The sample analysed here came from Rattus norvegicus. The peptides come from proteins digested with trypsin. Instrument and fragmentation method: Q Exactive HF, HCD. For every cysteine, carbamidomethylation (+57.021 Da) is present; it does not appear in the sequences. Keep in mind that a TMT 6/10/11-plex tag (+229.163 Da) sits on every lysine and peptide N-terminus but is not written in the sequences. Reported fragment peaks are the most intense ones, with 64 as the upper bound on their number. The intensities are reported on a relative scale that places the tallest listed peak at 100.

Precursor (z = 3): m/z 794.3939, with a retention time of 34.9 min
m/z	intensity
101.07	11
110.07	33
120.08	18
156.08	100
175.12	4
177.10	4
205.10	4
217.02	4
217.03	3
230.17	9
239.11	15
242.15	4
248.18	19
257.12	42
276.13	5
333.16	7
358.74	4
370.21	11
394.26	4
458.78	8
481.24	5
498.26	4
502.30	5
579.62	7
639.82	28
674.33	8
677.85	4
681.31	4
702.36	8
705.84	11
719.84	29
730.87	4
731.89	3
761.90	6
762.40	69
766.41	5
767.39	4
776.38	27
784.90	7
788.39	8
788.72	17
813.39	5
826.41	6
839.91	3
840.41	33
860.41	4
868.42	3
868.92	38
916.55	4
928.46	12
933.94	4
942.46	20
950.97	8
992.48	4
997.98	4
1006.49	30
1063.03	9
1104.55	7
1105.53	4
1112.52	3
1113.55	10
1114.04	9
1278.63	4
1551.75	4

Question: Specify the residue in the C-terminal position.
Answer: Histidine, symbol H.

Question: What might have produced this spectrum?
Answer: KEAESCDCLQGFQLTH
Probability: 99%

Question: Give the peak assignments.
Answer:
  101.07 imm(Q)
  110.07 imm(H)
  120.08 imm(F)
  156.08 y(1)
  177.10 int(GF-CO)
  205.10 int(GF)
  230.17 tag ion
  239.11 y(2)-H2O
  242.15 int(LQ)
  257.12 y(2)
  276.13 int(FQ)
  333.16 int(QGF)
  358.74 b(2)²⁺
  370.21 y(3)
  394.26 b(3)²⁺
  458.78 b(4)²⁺
  481.24 y(4)-NH3
  498.26 y(4)
  502.30 b(5)²⁺
  639.82 b(7)²⁺
  702.36 y(6)
  719.84 b(8)²⁺
  776.38 b(9)²⁺
  788.39 precursor-H2O³⁺
  788.72 precursor-NH3³⁺
  813.39 y(7)-NH3
  840.41 b(10)²⁺
  860.41 b(11)-NH3²⁺
  868.92 b(11)²⁺
  916.55 b(4)
  933.94 b(12)-NH3²⁺
  942.46 b(12)²⁺
  997.98 b(13)-NH3²⁺
  1006.49 b(13)²⁺
  1063.03 b(14)²⁺
  1104.55 b(15)-H2O²⁺
  1113.55 b(15)²⁺
  1278.63 b(7)
  1551.75 b(9)

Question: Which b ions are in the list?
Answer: b2, b3, b4, b5, b7, b8, b9, b10, b11, b12, b13, b14 and b15.

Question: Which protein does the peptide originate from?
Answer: Tubulin beta-4B chain (Tubb4b, Q6P9T8), residues 122 to 137; the same sequence is also encoded elsewhere (other genes: 3).

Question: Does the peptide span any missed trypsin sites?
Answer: No cut occurred after K1, so the count is 1.